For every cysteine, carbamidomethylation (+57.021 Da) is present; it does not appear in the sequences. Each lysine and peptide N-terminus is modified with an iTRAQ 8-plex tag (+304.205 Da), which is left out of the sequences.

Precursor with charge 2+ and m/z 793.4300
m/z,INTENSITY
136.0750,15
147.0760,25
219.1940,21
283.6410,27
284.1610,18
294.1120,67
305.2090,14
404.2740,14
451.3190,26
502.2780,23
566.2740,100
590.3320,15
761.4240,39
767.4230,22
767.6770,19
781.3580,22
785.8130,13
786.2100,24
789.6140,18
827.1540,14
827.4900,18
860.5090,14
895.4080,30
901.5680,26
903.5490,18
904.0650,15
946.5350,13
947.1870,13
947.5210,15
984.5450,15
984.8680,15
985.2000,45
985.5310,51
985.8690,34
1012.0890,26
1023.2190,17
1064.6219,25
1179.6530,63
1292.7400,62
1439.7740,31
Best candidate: LLAADLYDLM(+15.99)Q
Certainty: almost certain, 99%
Modifications: oxidation on M10; Formula: C64[13C]7H116N15[15N]O22S; Calculated monoisotopic mass: 1584.8376 Da; Precursor mass error: +4.9 ppm; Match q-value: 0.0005; Species: Phaeodactylum tricornutum; Stretches of unproven order: L1-L6
Fragment matches: 136.0750 = imm Y; 147.0760 = y1; 294.1120 = y2; 761.4240 = prec-CH4SO(2+); 901.5680 = b6; 1064.6219 = b7; 1179.6530 = b8; 1292.7400 = b9; 1439.7740 = b10

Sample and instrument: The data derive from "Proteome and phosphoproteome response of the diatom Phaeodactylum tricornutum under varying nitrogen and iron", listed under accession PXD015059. Source species: Phaeodactylum tricornutum. Sample conditions: material: cells. Enzyme: trypsin. Instrument of acquisition: LTQ Orbitrap Velos.